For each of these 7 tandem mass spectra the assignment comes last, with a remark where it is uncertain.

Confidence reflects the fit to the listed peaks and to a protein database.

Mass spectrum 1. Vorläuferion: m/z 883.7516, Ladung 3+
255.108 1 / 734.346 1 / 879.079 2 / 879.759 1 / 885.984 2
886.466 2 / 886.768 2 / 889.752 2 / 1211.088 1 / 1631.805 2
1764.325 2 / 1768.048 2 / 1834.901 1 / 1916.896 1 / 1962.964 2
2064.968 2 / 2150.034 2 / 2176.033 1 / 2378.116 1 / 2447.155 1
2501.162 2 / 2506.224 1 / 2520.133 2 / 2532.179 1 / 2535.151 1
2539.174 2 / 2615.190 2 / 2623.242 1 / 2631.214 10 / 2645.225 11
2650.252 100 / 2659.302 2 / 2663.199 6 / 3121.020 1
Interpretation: no peptide assigned

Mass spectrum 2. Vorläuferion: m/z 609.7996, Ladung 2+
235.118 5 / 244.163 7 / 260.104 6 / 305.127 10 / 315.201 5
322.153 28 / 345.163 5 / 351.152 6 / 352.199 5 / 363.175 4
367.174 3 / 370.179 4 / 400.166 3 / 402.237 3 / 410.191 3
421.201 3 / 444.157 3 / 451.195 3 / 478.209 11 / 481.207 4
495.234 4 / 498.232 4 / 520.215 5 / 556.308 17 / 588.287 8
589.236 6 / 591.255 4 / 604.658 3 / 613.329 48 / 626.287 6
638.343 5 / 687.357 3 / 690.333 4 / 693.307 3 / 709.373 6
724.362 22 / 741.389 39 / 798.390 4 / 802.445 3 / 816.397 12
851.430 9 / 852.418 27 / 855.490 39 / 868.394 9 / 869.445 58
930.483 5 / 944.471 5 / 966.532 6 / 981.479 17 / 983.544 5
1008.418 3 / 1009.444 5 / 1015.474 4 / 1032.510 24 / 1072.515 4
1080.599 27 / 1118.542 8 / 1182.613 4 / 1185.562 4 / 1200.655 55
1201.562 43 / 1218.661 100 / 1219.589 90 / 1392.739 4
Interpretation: none found

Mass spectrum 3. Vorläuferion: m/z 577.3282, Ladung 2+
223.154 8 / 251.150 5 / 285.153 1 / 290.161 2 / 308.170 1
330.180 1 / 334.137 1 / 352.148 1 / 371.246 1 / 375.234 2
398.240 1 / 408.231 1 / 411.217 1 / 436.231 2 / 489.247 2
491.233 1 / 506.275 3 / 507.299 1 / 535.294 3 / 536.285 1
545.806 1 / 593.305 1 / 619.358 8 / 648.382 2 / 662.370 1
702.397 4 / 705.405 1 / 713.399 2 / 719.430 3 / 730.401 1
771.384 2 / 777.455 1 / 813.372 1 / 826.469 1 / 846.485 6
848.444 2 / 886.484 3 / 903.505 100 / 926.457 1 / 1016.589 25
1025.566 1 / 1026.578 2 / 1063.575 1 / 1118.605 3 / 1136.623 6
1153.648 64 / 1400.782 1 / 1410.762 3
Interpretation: HLGNLWASKK
P(correct): 0.80
Peak labels:
903.505 y(8)
1153.648 p
1016.589 y(9)
223.154 a(2)
619.358 y(5)
846.485 y(7)
251.150 b(2)
535.294 b(5)
886.484 y(8)-NH3
290.161 b(3)-H2O
308.170 b(3)
398.240 int LGNL

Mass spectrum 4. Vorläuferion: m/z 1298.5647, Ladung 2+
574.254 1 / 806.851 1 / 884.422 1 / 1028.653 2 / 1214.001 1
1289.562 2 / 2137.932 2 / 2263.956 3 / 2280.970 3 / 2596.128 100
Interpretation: no reliable match

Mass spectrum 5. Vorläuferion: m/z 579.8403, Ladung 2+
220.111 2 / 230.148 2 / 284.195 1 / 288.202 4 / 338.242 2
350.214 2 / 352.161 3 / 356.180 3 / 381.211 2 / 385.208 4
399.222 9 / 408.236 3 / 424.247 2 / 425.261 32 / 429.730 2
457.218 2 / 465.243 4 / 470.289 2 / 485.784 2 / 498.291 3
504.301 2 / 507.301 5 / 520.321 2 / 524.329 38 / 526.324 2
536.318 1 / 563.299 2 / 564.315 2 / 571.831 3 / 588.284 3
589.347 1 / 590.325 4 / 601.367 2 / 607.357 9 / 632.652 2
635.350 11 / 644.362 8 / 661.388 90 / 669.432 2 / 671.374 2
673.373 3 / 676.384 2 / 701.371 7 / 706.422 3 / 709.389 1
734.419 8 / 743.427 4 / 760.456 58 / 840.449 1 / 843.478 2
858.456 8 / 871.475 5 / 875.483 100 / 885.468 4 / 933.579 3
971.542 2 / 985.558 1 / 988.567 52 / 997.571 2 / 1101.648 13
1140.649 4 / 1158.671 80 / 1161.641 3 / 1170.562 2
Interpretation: no confident match

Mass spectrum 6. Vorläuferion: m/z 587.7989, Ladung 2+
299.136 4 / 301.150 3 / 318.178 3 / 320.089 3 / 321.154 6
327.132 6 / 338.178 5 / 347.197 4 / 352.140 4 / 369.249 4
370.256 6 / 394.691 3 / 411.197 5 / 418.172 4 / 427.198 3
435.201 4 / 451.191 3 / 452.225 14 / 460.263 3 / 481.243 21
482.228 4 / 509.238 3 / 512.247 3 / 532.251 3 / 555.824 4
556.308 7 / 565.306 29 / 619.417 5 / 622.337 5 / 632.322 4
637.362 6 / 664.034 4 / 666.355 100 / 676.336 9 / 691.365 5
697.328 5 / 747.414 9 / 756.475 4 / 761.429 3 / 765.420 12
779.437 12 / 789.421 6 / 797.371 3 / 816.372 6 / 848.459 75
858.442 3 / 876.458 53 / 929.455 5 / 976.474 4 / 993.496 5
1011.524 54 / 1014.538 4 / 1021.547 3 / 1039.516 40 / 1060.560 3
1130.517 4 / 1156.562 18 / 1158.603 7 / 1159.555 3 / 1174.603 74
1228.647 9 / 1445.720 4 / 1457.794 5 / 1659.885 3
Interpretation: none found

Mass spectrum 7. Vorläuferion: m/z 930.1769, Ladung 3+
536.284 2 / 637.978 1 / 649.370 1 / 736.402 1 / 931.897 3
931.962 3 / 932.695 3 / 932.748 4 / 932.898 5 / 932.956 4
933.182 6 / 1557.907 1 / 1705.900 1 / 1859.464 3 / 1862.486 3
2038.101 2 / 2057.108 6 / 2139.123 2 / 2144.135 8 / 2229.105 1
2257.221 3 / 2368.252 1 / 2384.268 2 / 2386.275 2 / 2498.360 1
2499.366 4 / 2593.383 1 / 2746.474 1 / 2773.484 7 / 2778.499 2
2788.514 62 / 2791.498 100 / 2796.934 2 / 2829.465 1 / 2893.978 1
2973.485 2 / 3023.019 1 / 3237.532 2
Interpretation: no reliable match

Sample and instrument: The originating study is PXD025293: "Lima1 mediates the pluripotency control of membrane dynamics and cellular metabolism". The analysed material came from Mus musculus. Protease used: trypsin. Mass spectrometer: timsTOF Pro. Fragment m/z values are singly charged equivalents where a charge could be assigned, and as recorded otherwise.